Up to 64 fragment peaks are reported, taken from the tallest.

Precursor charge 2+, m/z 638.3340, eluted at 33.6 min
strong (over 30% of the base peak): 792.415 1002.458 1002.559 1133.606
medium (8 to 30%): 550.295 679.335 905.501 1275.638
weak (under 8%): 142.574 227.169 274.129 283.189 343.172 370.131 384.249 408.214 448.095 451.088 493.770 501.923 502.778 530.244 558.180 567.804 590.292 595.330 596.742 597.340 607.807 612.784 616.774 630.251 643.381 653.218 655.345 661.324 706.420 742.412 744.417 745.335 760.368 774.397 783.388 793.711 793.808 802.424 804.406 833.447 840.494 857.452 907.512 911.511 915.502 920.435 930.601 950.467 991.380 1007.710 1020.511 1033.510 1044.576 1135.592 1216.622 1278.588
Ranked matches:
#1 AAMPIIEAAFNK - 99%
Modified residues: none; Chemical formula: C58H94N14O16S; Theoretical neutral mass: 1274.6693 Da; Error: -12.4 ppm; Intensity explained: 53%; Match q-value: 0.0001; From protein: Thioredoxin domain-containing protein (PDIGIT_LOCUS3899, A0A9W4UAU7); Position in protein: 48-59; Species: Periconia digitata; Neutral mass: 1274.653 Da; Order taken from the database: F10-K12
Peak assignments:
| m/z | ion |
|---|---|
| 1002.559 | y9+ |
| 1133.606 | y10+ |
| 792.415 | y7+ |
| 905.501 | y8+ |
| 679.335 | y6+ |
| 550.295 | y5+ |
| 597.340 | b6+ |
| 774.397 | y7-H2O+ |
| 408.214 | y3+ |
| 661.324 | y6-H2O+ |

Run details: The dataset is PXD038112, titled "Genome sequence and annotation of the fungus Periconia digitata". The biological source of the sample is Periconia digitata. Recorded for this sample: strain: Y3 (CNCM I-4278); material: mycelium. The peptides result from digestion with trypsin. The peptides were measured on timsTOF Pro.